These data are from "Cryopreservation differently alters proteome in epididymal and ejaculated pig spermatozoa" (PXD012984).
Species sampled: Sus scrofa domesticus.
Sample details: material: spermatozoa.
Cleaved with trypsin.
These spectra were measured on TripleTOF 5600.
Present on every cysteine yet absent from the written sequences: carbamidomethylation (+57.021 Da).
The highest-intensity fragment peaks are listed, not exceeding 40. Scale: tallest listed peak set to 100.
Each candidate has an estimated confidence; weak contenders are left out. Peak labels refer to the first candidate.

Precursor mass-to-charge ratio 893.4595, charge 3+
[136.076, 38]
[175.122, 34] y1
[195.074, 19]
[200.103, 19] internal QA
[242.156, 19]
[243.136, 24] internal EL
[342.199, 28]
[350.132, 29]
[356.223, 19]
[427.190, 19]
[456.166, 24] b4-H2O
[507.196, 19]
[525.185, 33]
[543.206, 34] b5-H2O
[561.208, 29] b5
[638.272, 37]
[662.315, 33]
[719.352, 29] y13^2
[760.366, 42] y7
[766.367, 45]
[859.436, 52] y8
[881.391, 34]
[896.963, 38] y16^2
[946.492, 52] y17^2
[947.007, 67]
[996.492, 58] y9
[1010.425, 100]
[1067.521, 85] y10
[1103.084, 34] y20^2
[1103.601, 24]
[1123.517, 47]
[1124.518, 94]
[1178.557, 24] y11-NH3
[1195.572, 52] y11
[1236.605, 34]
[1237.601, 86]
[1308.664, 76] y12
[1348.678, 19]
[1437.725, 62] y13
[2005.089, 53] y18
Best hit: ETDQSLIVELLELQAHVQGEEAAR
Assignment confidence: 0.99
Mods: none; Elemental formula: C114H188N32O42; Theoretical neutral mass: 2677.3559 Da; Error: +0.3 ppm; Intensity explained: 49%; Bonds covered: 13 of 23; Taxon: Sus scrofa; Order not shown by the fragments: E1-Q4, E9-L11, Q18-A23